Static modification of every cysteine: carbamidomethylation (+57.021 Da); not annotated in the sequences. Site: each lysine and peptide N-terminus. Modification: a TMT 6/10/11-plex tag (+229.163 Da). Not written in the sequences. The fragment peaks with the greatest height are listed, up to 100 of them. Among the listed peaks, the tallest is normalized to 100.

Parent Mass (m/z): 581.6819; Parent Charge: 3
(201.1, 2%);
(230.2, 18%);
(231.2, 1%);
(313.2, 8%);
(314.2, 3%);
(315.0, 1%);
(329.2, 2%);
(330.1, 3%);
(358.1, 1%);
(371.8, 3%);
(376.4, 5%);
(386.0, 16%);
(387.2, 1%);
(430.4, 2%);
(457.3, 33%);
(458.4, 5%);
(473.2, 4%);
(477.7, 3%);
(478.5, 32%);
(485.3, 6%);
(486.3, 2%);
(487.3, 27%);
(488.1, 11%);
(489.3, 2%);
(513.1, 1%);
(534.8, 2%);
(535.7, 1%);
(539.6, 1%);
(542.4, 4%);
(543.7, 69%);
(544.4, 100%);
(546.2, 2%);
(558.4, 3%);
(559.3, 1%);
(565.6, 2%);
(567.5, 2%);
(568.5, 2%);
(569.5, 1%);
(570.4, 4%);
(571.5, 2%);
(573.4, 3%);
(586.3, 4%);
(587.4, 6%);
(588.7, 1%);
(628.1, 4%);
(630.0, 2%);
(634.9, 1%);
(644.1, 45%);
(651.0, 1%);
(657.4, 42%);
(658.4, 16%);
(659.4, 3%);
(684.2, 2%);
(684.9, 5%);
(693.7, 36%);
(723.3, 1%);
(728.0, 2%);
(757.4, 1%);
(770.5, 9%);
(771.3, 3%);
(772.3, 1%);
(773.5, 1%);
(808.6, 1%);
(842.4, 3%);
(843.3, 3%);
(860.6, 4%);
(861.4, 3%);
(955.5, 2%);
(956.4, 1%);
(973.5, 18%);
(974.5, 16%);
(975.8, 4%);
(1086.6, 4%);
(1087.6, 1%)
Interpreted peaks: 376.4 (y1 +K), 586.3 (y3 +E[-18.0106]V), 657.4 (y4 +A), 329.2 (y4^2), 770.5 (y5 +I), 386.0 (y5^2), 860.6 (b6), 973.5 (b7 +I), 487.3 (b7^2), 1086.6 (b8 +I), 457.3 (y2-H2O), 955.5 (b7-H2O), 478.5 (b7-H2O^2), 570.4 (b9-H2O^2), 543.7 (y8^2 or b8^2), 771.3 (y5+i), 956.4 (b7-H2O+i), 1087.6 (b8+i)
Suggested sequence: SLDLDSIIAE[-18.0106]VK (prob. 0.40)
Observed mass: 1742.024 Da

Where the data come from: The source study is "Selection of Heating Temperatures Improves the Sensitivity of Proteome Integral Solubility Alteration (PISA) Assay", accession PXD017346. The sample originates from Homo sapiens. Sample conditions: material: cell line lysate. The proteins had been digested by trypsin. MS instrument: Orbitrap Fusion | fragmentation: CID. MS2 resolution: low (0.5 m/z tolerance).